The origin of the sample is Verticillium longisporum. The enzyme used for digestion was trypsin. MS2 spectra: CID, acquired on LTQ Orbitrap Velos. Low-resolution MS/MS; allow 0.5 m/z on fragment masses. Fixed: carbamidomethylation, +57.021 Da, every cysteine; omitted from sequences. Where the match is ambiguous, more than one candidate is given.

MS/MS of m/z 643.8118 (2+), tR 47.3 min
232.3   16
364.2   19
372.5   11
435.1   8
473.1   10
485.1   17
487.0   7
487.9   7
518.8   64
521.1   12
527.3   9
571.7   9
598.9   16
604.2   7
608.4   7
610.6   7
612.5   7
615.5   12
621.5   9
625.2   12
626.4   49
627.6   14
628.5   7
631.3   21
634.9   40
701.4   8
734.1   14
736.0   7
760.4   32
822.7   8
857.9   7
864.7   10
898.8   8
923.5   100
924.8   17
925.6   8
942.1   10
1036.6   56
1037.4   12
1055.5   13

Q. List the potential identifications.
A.
1. SYIYDNWLGR, secure

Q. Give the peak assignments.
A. 232.3: y2, 760.4: y6, 923.5: y7, 1036.6: y8, 518.8: y8^2, 364.2: b3, 527.3: b4, 1055.5: b8, 634.9: prec-H2O^2

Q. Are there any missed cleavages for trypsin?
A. None present.

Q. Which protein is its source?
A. Sorting nexin MVP1 (BN1708_002735, A0A0G4L0F6), residues 312 to 321; the same sequence is also encoded elsewhere (other genes: 3).

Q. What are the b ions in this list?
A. b3, b4 and b8.

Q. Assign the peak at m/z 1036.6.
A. The identity of the m/z 1036.6 peak is y8: the last 8 residues (IYDNWLGR), charge 1+.